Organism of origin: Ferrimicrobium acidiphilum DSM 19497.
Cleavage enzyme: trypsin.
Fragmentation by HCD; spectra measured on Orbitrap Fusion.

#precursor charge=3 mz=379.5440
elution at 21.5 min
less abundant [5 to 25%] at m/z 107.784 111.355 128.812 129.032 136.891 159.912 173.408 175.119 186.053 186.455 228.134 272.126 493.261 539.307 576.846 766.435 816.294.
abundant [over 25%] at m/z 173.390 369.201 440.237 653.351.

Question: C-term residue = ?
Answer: Arginine (R)

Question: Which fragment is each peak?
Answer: 175.119 = y1+ +R | 369.201 = y3+ +GH | 440.237 = y4+ +A | 539.307 = y5+ +V | 653.351 = y6+ +N | 766.435 = y7+ +I | 272.126 = b3+ +VDG | 228.134 = int(IN)

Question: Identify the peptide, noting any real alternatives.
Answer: VDGVINVAGHR [secure]